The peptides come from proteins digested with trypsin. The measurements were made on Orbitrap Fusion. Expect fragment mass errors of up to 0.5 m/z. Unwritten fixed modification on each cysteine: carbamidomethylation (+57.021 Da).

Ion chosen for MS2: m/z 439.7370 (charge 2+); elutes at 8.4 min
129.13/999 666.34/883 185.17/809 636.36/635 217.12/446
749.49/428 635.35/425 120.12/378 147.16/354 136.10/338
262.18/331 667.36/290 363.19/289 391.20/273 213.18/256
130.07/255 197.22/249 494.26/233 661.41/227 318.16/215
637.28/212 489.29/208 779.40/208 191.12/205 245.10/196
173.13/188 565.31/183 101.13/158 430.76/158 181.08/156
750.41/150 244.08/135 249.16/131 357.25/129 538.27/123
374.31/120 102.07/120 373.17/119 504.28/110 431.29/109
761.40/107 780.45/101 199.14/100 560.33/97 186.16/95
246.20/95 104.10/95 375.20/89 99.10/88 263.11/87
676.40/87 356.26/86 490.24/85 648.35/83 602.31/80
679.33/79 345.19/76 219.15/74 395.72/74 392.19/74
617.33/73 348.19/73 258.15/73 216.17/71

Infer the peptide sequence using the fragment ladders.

From precursor m/z 439.7370 and charge 2+, the neutral mass comes to 877.459 Da.

y series read C-terminus first; origin at water plus a proton (19.018):
y1 147.16: +128.14 = K/Q
y2 262.18: +115.02 = D
y3 363.19: +101.01 = T
y4 494.26: +131.07 = M
y5 565.31: +71.05 = A
y6 666.34: +101.03 = T
y7 779.40: +113.06 = L/I
Gap between the last y ion and the whole peptide (MH+): 99.07 = V

For the b series, read from the N-terminus and start from a proton (1.007):
b2 213.18: +212.17 = a gap that fits D + P, or L/I + V (order open)
b? 617.33: +404.15 = a gap, left open
Subtracting water and the last b ion from MH+: 243.13 = a gap that fits D + K/Q, or E + N, or G + W, or R + S (order open)

This spectrum was matched to VLTAMTDK, which has a computed mass of 877.458 Da. Caveat: nothing in these steps tells L from I or K from Q.

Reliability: 99%
Fragment ions: 104.10 is immonium M | 129.13 is y1-18 | 147.16 is y1 | 185.17 is a2 | 213.18 is b2 | 245.10 is y2-17 | 262.18 is y2 | 345.19 is y3-18 | 363.19 is y3 | 430.76 is prec-18^2 | 494.26 is y4 | 565.31 is y5 | 617.33 is b6 | 648.35 is y6-18 | 666.34 is y6 | 667.36 is y6 M+1 | 761.40 is y7-18 | 779.40 is y7 | 780.45 is y7 M+1